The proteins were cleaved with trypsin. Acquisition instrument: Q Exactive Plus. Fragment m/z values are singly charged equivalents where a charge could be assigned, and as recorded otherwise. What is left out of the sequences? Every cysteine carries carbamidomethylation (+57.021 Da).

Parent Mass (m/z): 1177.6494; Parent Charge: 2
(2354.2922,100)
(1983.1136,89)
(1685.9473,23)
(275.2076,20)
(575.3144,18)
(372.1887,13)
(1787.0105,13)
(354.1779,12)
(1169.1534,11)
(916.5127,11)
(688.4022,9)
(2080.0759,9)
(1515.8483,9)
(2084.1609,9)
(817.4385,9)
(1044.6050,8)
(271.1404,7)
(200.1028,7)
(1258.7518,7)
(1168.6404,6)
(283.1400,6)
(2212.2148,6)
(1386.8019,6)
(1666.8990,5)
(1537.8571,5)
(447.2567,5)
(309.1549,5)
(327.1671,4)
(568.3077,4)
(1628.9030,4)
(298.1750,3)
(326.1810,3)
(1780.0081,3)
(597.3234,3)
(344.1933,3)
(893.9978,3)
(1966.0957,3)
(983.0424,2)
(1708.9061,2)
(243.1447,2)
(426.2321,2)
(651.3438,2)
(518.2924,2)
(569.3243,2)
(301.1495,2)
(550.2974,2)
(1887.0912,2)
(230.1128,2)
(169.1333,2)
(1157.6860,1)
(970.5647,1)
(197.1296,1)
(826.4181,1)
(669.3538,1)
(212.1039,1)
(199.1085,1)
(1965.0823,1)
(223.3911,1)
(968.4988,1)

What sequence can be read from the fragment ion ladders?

The neutral mass is 2353.284 Da for the 2+ precursor at m/z 1177.6494.

Reading the y ions from the C-terminus, with water plus a proton (19.018) as the start:
y2 275.2076: +256.1898 = a gap consistent with K + K
y4 447.2567: +172.0491 = a gap that fits D + G (order open)
y5 518.2924: +71.0357 = A
y6 575.3144: +57.0220 = G
y7 688.4022: +113.0878 = L/I
y8 817.4385: +129.0363 = E
y9 916.5127: +99.0742 = V
y10 1044.6050: +128.0923 = K
y11 1157.6860: +113.0810 = L/I
y12 1258.7518: +101.0658 = T
y13 1386.8019: +128.0501 = Q
y14 1515.8483: +129.0464 = E
y16 1685.9473: +170.0990 = a gap that fits A + V, or G + L/I (order open)
y17 1787.0105: +101.0632 = T
y19 1983.1136: +196.1031 = a gap that fits P + V (order open)
y20 2084.1609: +101.0473 = T
y? 2212.2148: +128.0539 = a gap that fits Q, or A + G (order open)
MH+ minus the last y ion: 142.08 = a gap consistent with A + A

Reading from the N-terminal end, the b series starts at a proton (1.007):
b? 200.1028: +199.0955 = a gap that fits A + Q (order open)
b? 271.1404: +71.0376 = A
b? 372.1887: +101.0483 = T
b? 568.3077: +196.1190 = a gap that fits P + V (order open)
b? 669.3538: +101.0461 = T
b? 968.4988: +299.1450 = a gap that fits L/I + W (order open)
b? 1537.8571: +569.3583 = an open gap
b? 1666.8990: +129.0419 = E
b? 1965.0823: +298.1833 = an open gap
Subtract the last b ion from the whole peptide (MH+, less water): 371.20 = an open gap

b 200.1028 plus y 2212.2148 differs from the neutral mass plus two protons by 57.02 = G
b 1965.0823 plus y 447.2567 differs from the neutral mass plus two protons by 57.04 = G
b 1965.0823 plus y 275.2076 differs from the neutral mass plus two protons by 115.01 = D

Together the steps give <gap 142.08>GAT<gap 196.1190>T<gap 170.0990>EQTLKVELGAGD<gap 256.1898>, with each open stretch written as its mass. Read L as L or I.

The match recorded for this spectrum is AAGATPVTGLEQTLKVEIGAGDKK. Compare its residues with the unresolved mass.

- AA: calculated 142.074, observed 142.08
- PV: calculated 196.121, observed 196.1190
- GL: calculated 170.106, observed 170.0990
- KK: calculated 256.190, observed 256.1898
The peptide's calculated mass is 2353.285 Da.

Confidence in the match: 0.99
Identified fragments:
mz,ion
275.2076,y2
447.2567,y4
518.2924,y5
575.3144,y6
688.4022,y7
817.4385,y8
916.5127,y9
1044.6050,y10
1157.6860,y11
1258.7518,y12
1386.8019,y13
1515.8483,y14
1628.9030,y15
1685.9473,y16
1787.0105,y17
893.9978,y17++
1983.1136,y19
2084.1609,y20
2212.2148,y22
200.1028,b3
271.1404,b4
372.1887,b5
568.3077,b7
669.3538,b8
968.4988,b11
1537.8571,b16
1666.8990,b17
1780.0081,b18
1965.0823,b21
983.0424,b21++
2080.0759,b22
1966.0957,y19-NH3
354.1779,b5-H2O
550.2974,b7-H2O
651.3438,b8-H2O
243.1447,a4
344.1933,a5
1168.6404,prec-H2O++
1169.1534,prec-NH3++
2354.2922,prec
169.1333,internal-PV-CO
197.1296,internal-PV
199.1085,internal-TP
212.1039,internal-QT-H2O
230.1128,internal-QT
298.1750,internal-TPV
301.1495,internal-GDK
327.1671,internal-GATP
597.3234,internal-PVTGLE